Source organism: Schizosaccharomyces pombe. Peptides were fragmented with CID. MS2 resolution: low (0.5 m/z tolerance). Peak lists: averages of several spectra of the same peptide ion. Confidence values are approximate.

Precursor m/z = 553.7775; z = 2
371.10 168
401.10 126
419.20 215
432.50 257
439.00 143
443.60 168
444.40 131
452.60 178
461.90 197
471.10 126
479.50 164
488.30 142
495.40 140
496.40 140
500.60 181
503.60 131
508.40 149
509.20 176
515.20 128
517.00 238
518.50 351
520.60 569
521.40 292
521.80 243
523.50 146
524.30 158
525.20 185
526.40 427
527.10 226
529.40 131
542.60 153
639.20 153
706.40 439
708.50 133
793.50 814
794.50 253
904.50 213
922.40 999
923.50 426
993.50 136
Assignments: b4 at 401.10, y4 at 419.20, y8²⁺ at 461.90, y5 at 520.60, y6 at 706.40, y7 at 793.50, y7 M+1 at 794.50, y8-H2O at 904.50, y8 at 922.40, y8 M+1 at 923.50, y9 at 993.50
Possible sequences:
- LAESWTNSAK (almost certain, 99%)
Formula: C48H75N13O17; Intensity explained: 45%; Bonds covered: 6 of 9; From protein: Leucine aminopeptidase 2 (lap2, O94544); Position in protein: 472-481